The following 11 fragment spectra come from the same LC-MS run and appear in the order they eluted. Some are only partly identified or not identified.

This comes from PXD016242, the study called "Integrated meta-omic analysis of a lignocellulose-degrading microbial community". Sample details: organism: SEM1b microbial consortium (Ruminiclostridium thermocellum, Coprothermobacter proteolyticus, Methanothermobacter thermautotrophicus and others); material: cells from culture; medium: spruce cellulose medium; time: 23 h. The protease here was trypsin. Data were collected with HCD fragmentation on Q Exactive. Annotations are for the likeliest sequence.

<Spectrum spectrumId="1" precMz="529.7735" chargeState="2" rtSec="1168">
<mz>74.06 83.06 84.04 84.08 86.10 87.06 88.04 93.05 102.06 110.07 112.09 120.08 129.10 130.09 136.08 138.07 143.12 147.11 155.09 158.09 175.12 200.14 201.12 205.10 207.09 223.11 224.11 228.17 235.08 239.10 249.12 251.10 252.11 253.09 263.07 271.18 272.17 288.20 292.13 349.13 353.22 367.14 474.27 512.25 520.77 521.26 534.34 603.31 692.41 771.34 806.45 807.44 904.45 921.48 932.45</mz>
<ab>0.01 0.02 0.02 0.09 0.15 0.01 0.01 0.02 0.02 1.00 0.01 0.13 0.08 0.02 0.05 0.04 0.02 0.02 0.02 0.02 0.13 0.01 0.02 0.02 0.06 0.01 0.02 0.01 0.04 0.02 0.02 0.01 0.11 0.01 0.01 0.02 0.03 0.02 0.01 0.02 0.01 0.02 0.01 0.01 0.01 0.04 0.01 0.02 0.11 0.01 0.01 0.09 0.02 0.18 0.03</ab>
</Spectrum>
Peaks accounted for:
- y1 +R, 175.12
- y2 +L, 288.20
- y4 +FV, 534.34
- y6 +GT, 692.41
- y7 +N[+0.9840], 807.44
- y8 +N, 921.48
- b2 +HN, 252.11
- b3 +N[+0.9840], 367.14
- b7, 771.34
- y1-NH3, 158.09
- y2-NH3, 271.18
- y8-NH3, 904.45
- b2-NH3, 235.08
- b3-H2O, 349.13
- a2, 224.11
- p-H2O 2+, 520.77
- p-NH3 2+, 521.26
- internal TF, 249.12
- immonium T, 74.06
- immonium L/I, 86.10
- immonium N, 87.06
- immonium H, 110.07
- immonium R-NH3, 112.09
- immonium F, 120.08
Suggested sequence: HNN[+0.9840]GTFVLR, probability 99%
Molecular formula: C46H71N15O14; Bond coverage: 6 of 8; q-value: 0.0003

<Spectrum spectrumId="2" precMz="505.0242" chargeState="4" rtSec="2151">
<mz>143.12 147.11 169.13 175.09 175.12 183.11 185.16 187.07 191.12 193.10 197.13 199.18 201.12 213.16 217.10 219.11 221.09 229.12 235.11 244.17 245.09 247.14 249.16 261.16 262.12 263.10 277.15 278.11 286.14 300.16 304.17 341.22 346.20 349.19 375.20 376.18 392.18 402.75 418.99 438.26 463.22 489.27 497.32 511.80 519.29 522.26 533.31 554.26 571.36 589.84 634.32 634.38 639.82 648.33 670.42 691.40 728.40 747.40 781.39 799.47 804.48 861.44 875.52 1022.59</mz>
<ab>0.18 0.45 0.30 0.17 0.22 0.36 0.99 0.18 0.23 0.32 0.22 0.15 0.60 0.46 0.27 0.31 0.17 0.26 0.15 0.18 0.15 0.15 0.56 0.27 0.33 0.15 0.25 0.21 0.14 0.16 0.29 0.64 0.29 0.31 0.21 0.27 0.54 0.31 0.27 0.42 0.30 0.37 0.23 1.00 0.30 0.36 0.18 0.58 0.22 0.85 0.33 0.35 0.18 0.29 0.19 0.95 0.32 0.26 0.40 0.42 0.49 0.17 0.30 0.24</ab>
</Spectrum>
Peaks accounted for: none
Suggested sequence: none found

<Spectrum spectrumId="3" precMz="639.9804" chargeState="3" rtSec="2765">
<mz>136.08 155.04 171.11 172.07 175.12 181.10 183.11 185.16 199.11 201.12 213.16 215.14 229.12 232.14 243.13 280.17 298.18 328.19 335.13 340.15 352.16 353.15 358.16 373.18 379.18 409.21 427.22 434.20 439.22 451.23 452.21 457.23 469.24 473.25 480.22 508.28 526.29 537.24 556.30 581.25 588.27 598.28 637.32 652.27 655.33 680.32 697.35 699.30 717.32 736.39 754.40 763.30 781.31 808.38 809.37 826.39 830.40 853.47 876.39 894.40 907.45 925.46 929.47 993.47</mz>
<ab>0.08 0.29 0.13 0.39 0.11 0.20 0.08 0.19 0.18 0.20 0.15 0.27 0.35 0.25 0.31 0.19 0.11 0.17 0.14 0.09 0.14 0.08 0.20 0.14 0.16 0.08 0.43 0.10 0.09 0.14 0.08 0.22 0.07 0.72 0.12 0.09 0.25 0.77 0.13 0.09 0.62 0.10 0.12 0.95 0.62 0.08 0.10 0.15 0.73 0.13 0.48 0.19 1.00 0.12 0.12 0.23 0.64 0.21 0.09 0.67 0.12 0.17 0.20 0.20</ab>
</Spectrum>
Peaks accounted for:
- y1 +R, 175.12
- y2 +G, 232.14
- y3 +M[+15.9949], 379.18
- y4 +T, 480.22
- y5 +G, 537.24
- y6 +D, 652.27
- y7 +E, 781.31
- y8 +L, 894.40
- b2 +GN, 172.07
- b5 +PTV, 469.24
- b6 +E, 598.28
- y5-CH4SO, 473.25
- y6-CH4SO, 588.27
- y7-CH4SO, 717.32
- y7-H2O, 763.30
- y8-CH4SO, 830.40
- y8-H2O, 876.39
- b2-NH3, 155.04
- b4-H2O, 352.16
- b4-NH3, 353.15
- b5-H2O, 451.23
- b5-NH3, 452.21
- b6-NH3, 581.25
- internal PTV-H2O, 280.17
- internal PTV, 298.18
- internal LED-H2O, 340.15
- internal LED, 358.16
- internal PTVE, 427.22
Suggested sequence: GNPTVEAE[+14.0157]VILEDGTM[+15.9949]GR, probability 55%; GNPTVEAE[+14.0157]IVLEDGTM[+15.9949]GR, probability 25%; another sequence or form, probability 20%
The order of two neighbouring residues is in doubt.

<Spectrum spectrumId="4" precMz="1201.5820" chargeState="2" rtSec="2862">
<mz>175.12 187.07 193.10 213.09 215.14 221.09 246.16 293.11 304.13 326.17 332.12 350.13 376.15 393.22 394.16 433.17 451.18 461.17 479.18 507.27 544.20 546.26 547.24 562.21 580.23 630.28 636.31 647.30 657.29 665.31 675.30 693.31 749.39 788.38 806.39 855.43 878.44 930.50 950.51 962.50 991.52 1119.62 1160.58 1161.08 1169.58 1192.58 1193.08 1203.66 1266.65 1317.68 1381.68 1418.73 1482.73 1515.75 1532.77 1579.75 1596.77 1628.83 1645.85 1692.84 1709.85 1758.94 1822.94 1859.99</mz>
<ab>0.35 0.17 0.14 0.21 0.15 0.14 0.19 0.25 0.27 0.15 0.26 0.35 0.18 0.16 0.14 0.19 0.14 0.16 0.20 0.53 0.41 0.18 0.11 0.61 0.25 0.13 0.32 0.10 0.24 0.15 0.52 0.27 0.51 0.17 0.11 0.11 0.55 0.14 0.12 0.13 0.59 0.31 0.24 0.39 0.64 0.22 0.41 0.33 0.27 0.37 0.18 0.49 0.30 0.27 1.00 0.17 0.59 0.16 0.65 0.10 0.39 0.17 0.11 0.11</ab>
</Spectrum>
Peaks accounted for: none
Suggested sequence: not identified

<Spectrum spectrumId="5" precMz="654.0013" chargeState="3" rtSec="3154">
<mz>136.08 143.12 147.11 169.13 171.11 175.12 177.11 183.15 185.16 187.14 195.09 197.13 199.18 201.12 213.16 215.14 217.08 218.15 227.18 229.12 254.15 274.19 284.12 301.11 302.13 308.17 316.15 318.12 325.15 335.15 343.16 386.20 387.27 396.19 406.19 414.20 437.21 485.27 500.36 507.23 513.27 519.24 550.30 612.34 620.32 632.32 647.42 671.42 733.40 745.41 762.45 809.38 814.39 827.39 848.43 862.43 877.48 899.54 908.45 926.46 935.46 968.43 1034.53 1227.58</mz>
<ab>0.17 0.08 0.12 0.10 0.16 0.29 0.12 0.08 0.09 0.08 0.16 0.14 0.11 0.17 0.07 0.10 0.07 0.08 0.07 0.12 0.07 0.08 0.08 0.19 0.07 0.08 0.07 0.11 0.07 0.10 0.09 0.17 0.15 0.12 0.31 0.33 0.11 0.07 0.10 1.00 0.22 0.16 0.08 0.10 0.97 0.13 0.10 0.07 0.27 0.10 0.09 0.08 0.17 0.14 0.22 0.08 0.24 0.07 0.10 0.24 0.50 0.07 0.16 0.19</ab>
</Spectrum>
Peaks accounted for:
- y1 +R, 175.12
- y3 +CG, 335.15
- y4 +A, 406.19
- y5 +T, 507.23
- y6 +L, 620.32
- y7 +I, 733.40
- y8 +D, 848.43
- y9 +S, 935.46
- y10 +V, 1034.53
- b4, 301.11
- b5 +L, 414.20
- b10, 827.39
- b11 +V, 926.46
- b14 +VSD, 1227.58
- y3-NH3, 318.12
- b5-H2O, 396.19
- b10-H2O, 809.38
- b11-H2O, 908.45
- a5, 386.20
- internal AV-CO, 143.12
- internal AV, 171.11
- internal LT-CO, 187.14
- internal LT-H2O, 197.13
- internal IL-CO, 199.18
- internal DL-CO, 201.12
- internal LT, 215.14
- internal IL, 227.18
- internal DL, 229.12
- internal VSD-H2O, 284.12
- internal VSD, 302.13
- internal SDI, 316.15
- internal PTGS, 343.16
- internal PTGSAV, 513.27
Suggested sequence: GAGDLPTGSAVVSDILTACGR, probability 99%
Molecular formula: C81H138N24O30S; Bond coverage: 12 of 20

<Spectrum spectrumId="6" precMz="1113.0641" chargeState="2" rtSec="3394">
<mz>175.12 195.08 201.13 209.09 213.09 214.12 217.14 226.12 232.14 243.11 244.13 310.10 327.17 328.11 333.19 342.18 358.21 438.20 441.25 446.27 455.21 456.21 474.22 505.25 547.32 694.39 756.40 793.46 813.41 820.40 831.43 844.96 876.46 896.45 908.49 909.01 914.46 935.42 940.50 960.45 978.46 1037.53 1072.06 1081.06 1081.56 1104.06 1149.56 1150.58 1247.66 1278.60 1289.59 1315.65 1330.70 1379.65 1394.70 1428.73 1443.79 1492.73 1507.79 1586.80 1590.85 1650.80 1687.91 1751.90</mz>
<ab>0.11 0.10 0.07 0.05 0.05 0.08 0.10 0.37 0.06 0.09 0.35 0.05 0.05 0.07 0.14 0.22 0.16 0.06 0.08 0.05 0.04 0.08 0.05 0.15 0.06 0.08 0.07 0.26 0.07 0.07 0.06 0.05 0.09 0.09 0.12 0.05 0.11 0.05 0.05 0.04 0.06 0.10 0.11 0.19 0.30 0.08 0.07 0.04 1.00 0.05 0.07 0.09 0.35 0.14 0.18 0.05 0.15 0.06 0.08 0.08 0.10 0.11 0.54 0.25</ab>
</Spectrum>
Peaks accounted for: none
Suggested sequence: unidentified

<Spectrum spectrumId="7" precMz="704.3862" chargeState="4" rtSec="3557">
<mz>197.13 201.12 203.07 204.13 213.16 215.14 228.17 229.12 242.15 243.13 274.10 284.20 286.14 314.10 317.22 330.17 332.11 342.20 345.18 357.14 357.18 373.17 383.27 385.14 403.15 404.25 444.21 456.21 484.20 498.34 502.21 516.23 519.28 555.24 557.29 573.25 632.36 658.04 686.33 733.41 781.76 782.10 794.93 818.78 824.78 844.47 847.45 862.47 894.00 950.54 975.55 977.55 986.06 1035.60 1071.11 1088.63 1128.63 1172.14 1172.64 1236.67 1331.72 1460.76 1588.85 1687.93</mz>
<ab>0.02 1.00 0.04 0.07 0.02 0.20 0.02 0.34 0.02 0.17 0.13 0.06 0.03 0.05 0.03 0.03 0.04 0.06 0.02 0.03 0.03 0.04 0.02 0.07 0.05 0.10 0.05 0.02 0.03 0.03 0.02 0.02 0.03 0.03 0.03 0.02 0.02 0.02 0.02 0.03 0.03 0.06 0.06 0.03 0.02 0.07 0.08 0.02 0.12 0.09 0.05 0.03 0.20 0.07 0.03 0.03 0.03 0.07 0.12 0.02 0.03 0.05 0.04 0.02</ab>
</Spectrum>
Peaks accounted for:
- y2 +GK, 204.13
- y3 +L, 317.22
- y4 +S, 404.25
- y5 +D, 519.28
- y6 +L, 632.36
- y7 +T, 733.41
- y8 +N, 847.45
- y9 +K, 975.55
- y10 +L, 1088.63
- y12 +NE, 1331.72
- y13 +E, 1460.76
- y14 +K, 1588.85
- y14 2+, 794.93
- y15 +V, 1687.93
- y15 2+, 844.47
- y16 2+ +V, 894.00
- y17 2+ +I, 950.54
- y18 2+ +A, 986.06
- y19 2+ +V, 1035.60
- y20 2+ +A, 1071.11
- y21 2+ +D, 1128.63
- y22 2+ +S, 1172.14
- y22 3+, 781.76
- y23 2+ +E, 1236.67
- y23 3+, 824.78
- y24 3+ +L, 862.47
- b2 +DI, 229.12
- b3 +L, 342.20
- y18-NH3 2+, 977.55
- a2, 201.12
- internal TL-H2O, 197.13
- internal SD, 203.07
- internal IV, 213.16
- internal TL, 215.14
- internal VK, 228.17
- internal AVA, 242.15
- internal LE, 243.13
- internal SDA, 274.10
- internal VAI, 284.20
- internal DAV, 286.14
- internal ESD-H2O, 314.10
- internal LES, 330.17
- internal ESD, 332.11
- internal NEL, 357.18
- internal SDAV, 373.17
- internal VAIV, 383.27
- internal ESDA, 403.15
- internal NTLD, 444.21
- y22 3+ iso1, 782.10
- y22 2+ iso1, 1172.64
Suggested sequence: DILESDAVAIVVKENELKNTLDSLGK isolated at M+1, probability 99%
Molecular formula: C122H209N31O44; Bond coverage: 22 of 25; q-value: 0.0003

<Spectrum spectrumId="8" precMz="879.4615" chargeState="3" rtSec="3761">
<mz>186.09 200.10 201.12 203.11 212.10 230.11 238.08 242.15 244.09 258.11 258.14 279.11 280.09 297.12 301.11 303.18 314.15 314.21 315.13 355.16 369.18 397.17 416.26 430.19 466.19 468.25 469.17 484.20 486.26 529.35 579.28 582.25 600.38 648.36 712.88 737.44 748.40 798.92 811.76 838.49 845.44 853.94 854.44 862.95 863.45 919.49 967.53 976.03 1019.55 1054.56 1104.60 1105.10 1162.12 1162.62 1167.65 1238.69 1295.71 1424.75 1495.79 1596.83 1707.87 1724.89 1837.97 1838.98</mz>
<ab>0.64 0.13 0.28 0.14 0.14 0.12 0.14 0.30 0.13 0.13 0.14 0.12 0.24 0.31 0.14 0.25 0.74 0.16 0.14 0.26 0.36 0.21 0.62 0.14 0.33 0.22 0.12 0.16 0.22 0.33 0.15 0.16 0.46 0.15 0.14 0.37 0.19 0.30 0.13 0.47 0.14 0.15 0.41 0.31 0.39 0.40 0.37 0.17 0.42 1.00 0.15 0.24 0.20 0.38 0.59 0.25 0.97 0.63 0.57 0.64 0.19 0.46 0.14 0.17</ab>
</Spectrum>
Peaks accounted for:
- y2 +QR, 303.18
- y3 +L, 416.26
- y4 +I, 529.35
- y5 +A, 600.38
- y6 +H, 737.44
- y7 +T, 838.49
- y8 +E, 967.53
- y9 +S, 1054.56
- y10 +L, 1167.65
- y11 +A, 1238.69
- y12 +G, 1295.71
- y12 2+, 648.36
- y13 +E, 1424.75
- y13 2+, 712.88
- y14 +A, 1495.79
- y14 2+, 748.40
- y15 +T, 1596.83
- y15 2+, 798.92
- y16 +Q, 1724.89
- y16 2+, 862.95
- y17 +I, 1837.97
- y17 2+, 919.49
- y18 2+ +L, 976.03
- y19 2+ +S, 1019.55
- y21 2+ +GI, 1104.60
- y22 2+ +D, 1162.12
- b2 +NA, 186.09
- b3 +Q, 314.15
- y16-NH3, 1707.87
- y16-H2O 2+, 853.94
- y16-NH3 2+, 854.44
- b3-NH3, 297.12
- b5-NH3, 469.17
- b6-NH3, 582.25
- internal AQ, 200.10
- internal IS, 201.12
- internal QT-H2O, 212.10
- internal QT, 230.11
- internal IQ, 242.15
- internal QD, 244.09
- internal AEG, 258.11
- internal GIS, 258.14
- internal QDG, 301.11
- internal ISL, 314.21
- internal AQD, 315.13
- internal QTAE, 430.19
- y16 2+ iso1, 863.45
- y21 2+ iso1, 1105.10
- y22 2+ iso1, 1162.62
- y17 iso1, 1838.98
Suggested sequence: NAQDGISLIQTAEGALSETHAILQR, probability 75%; another sequence or form, probability 25%

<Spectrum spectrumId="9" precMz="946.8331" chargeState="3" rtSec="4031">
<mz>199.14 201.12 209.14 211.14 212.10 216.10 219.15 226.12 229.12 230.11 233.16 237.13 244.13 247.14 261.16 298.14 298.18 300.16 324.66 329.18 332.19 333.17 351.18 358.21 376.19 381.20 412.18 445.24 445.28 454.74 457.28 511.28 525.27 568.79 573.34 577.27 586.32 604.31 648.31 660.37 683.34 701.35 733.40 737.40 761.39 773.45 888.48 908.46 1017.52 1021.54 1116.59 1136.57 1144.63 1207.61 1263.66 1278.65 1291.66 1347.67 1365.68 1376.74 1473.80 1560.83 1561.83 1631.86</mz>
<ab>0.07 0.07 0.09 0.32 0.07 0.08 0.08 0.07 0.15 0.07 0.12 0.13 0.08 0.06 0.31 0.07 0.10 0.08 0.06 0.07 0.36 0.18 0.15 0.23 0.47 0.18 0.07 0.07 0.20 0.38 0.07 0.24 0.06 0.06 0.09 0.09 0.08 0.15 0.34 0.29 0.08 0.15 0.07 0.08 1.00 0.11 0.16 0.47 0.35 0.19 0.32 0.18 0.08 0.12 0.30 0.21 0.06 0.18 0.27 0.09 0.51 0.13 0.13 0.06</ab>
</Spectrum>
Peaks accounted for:
- y2 +NK, 261.16
- y3 +A, 332.19
- y4 +I, 445.28
- y5 +Q, 573.34
- y6 +S, 660.37
- y7 +I, 773.45
- y8 +D, 888.48
- y9 +E, 1017.52
- y10 +V, 1116.59
- y11 +F, 1263.66
- y12 +L, 1376.74
- y13 +P, 1473.80
- y13 2+, 737.40
- y14 +S, 1560.83
- y15 +A, 1631.86
- b2 +HV, 237.13
- b3 +N, 351.18
- b5 +PQ[+0.9840], 577.27
- b6 +A, 648.31
- b6 2+, 324.66
- b7 +I, 761.39
- b7 2+, 381.20
- b8 +F, 908.46
- b8 2+, 454.74
- b9 +I, 1021.54
- b9 2+, 511.28
- b10 +D, 1136.57
- b10 2+, 568.79
- b11 +A, 1207.61
- b11 2+, 604.31
- b12 +A, 1278.65
- b13 +S, 1365.68
- b13 2+, 683.34
- y2-NH3, 244.13
- b3-H2O, 333.17
- b13-H2O, 1347.67
- a2, 209.14
- a7, 733.40
- internal IS, 201.12
- internal PL, 211.14
- internal NP, 212.10
- internal SQ, 216.10
- internal FV-CO, 219.15
- internal ID, 229.12
- internal AAS, 230.11
- internal FV, 247.14
- internal PQ[+0.9840]A, 298.14
- internal SPL, 298.18
- internal IDA, 300.16
- internal ISQ, 329.18
- internal PLF, 358.21
- internal FID, 376.19
- internal NPQ[+0.9840]A, 412.18
- internal SPLF, 445.24
- internal PLFV, 457.28
- internal PLFVE, 586.32
- internal PLFVED, 701.35
- y14 iso1, 1561.83
Suggested sequence: HVNPQ[+0.9840]AIFIDAASPLFVEDISQIANK, probability 95%
Molecular formula: C129H200N32O40; Bond coverage: 22 of 25; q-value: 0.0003

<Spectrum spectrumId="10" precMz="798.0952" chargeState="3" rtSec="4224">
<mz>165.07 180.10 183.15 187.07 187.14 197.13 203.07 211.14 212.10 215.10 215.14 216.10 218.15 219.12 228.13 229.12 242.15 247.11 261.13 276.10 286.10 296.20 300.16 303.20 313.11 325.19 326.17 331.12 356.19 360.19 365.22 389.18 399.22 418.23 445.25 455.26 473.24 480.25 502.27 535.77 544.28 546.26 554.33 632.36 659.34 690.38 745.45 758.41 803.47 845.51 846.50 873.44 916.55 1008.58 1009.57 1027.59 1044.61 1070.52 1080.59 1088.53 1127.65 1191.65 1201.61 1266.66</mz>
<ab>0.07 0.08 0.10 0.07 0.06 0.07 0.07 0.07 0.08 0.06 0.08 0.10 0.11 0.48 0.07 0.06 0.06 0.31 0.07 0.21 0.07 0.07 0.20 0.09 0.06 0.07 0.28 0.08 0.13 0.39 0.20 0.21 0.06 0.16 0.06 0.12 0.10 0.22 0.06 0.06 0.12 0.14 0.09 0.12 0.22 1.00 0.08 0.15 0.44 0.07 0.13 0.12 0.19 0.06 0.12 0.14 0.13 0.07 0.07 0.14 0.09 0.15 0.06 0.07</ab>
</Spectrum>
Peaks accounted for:
- y2 +AK, 218.15
- y3 +F, 365.22
- y4 +D, 480.25
- y6 +PI, 690.38
- y7 +L, 803.47
- y8 +L, 916.55
- y9 +Q, 1044.61
- b2 +M[+15.9949]V, 247.11
- b3 +I, 360.19
- b5 +GE, 546.26
- b6 +L, 659.34
- y9-NH3, 1027.59
- b3-CH4SO, 296.20
- a2, 219.12
- internal LP-CO, 183.15
- internal GE, 187.07
- internal DS, 203.07
- internal LP, 211.14
- internal ID, 229.12
- internal QL, 242.15
- internal IGE, 300.16
- internal PID, 326.17
- internal VIGE, 399.22
- internal PIDF, 473.24
- internal PIDFA, 544.28
Suggested sequence: M[+15.9949]VIGELIDSQ[+0.9840]IMQLLPIDFAK isolated at M+1, probability 45%; M[+15.9949]VIGELIDSQIMQLLPIDFAK isolated at M+2, probability 45%
Either deamidation, or the instrument picked a heavier isotope.

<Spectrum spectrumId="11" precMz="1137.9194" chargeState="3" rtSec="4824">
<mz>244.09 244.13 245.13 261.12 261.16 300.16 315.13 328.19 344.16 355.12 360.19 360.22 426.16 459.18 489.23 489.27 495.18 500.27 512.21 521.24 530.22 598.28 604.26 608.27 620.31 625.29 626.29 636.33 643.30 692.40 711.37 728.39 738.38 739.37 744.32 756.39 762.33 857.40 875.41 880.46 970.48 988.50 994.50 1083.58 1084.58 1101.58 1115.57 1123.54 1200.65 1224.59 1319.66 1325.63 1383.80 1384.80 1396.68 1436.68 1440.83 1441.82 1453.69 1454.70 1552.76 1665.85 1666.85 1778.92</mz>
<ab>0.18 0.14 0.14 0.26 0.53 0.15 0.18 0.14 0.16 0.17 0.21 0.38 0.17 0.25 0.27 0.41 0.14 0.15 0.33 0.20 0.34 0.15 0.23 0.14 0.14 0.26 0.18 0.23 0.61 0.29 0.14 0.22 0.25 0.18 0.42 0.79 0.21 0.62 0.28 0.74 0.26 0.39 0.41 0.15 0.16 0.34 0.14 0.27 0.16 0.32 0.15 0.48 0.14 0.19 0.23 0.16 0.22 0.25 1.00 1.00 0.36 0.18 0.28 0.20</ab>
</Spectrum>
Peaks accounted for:
- y2 +NK, 261.16
- y3 +V, 360.22
- y4 +E, 489.27
- y5 +F, 636.33
- y7 +PF, 880.46
- y8 +N, 994.50
- y9 +E, 1123.54
- y10 +T, 1224.59
- y11 +T, 1325.63
- y12 +A, 1396.68
- y13 +G, 1453.69
- y14 +V, 1552.76
- y15 +L, 1665.85
- y16 +I, 1778.92
- b3 +SQQ, 344.16
- b4 +D, 459.18
- b5 +A, 530.22
- b6 +L, 643.30
- b7 +L, 756.39
- b10 +PYV, 1115.57
- y2-NH3, 244.13
- y8-NH3 2+, 489.23
- y13-NH3, 1436.68
- b5-H2O, 512.21
- b6-H2O, 625.29
- b7-H2O, 738.38
- b7-NH3, 739.37
- a7, 728.39
- internal QD, 244.09
- internal PF, 245.13
- internal PY, 261.12
- internal DAL, 300.16
- internal QDA, 315.13
- internal PYV, 360.19
- internal PFFE, 521.24
- internal PYVED, 604.26
- internal PFFEV, 620.31
- y13 iso1, 1454.70
- y15 iso1, 1666.85
Suggested sequence: SQQDALLPYVEDGTIILVGATTENPFFEVNK isolated at M+3, probability 99%
Molecular formula: C154H238N36O51; Bond coverage: 20 of 30; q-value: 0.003